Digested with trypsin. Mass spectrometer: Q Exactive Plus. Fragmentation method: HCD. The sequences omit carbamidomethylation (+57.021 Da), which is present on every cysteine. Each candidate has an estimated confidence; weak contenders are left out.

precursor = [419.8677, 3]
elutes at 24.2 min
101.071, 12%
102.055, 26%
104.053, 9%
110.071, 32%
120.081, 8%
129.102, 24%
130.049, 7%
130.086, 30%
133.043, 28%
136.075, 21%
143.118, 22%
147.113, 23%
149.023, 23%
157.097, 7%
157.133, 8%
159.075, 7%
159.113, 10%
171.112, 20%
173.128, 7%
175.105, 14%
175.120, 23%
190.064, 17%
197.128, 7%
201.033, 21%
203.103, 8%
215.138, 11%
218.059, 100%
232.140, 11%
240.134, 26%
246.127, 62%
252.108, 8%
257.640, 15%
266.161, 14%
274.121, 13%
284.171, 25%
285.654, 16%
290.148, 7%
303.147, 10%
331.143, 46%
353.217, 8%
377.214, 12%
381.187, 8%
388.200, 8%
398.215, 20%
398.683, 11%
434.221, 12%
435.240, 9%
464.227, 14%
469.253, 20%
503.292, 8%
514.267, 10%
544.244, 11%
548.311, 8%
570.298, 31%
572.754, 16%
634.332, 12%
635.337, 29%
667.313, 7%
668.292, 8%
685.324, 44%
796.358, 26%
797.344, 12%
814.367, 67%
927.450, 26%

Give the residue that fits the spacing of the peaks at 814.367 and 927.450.
With a residue mass of 113.084, leucine or isoleucine (L/I) matches the gap of 113.083.

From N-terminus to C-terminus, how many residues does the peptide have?
It has 11 residues.

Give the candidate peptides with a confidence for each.
LGCIEDTANHK, 99%

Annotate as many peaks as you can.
{"147.113": "y1+", "284.171": "y2+", "398.215": "y3+", "469.253": "y4+", "570.298": "y5+", "285.654": "y5++", "685.324": "y6+", "814.367": "y7+", "927.450": "y8+", "464.227": "y8++", "544.244": "y9++", "572.754": "y10++", "171.112": "b2+", "331.143": "b3+", "129.102": "y1-H2O+", "130.086": "y1-NH3+", "266.161": "y2-H2O+", "381.187": "y3-NH3+", "667.313": "y6-H2O+", "668.292": "y6-NH3+", "796.358": "y7-H2O+", "797.344": "y7-NH3+", "398.683": "y7-H2O++", "143.118": "a2+", "303.147": "a3+", "190.064": "internal GC-CO", "218.059": "internal GC", "246.127": "internal CI-CO", "252.108": "internal NH", "274.121": "internal CI", "102.055": "immonium E", "110.071": "immonium H", "133.043": "immonium C(cam)"}

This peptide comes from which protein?
Histidine kinase/HSP90-like ATPase domain-containing protein (AXG93_1217s1120, A0A176VSW0), residues 544 to 554; the same sequence is also encoded elsewhere (other genes: 1).

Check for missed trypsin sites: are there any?
None were missed.